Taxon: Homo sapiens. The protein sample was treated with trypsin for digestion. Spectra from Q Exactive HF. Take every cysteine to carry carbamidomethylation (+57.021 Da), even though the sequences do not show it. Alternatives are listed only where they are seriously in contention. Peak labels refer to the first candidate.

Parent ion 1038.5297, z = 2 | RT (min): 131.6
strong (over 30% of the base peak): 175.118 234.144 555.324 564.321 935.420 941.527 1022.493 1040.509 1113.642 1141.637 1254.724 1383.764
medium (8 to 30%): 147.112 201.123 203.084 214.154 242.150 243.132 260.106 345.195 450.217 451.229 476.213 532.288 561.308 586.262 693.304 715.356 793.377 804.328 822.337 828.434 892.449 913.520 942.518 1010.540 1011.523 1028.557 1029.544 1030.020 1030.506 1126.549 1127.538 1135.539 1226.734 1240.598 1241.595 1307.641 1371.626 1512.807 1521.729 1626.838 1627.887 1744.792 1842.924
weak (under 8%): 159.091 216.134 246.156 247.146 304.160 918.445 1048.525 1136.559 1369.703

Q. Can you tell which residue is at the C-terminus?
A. The residue is lysine (K).

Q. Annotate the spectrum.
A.
147.11	y1 +K
234.14	y2 +S
450.22	y4 +SE
693.30	y6 +EN
822.34	y7 +E
935.42	y8 +I
1048.53	y9 +I
1135.54	y10 +S
1521.73	y13 +CII
555.32	b5
715.36	b6 +C
828.43	b7 +I
941.53	b8 +I
1028.56	b9 +S
1141.64	b10 +I
1254.72	b11 +I
1383.76	b12 +E
1512.81	b13 +E
1626.84	b14 +N
1842.92	b16 +SE
216.13	y2-H2O
804.33	y7-H2O
1030.51	y9-H2O
1010.54	b9-H2O
1011.52	b9-NH3
1113.64	a10
1226.73	a11
1029.54	prec-H2O^2
1030.02	prec-NH3^2
201.12	int(IS)
243.13	int(IE)

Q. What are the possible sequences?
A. RAIVDCIISIIEENSESK (99%)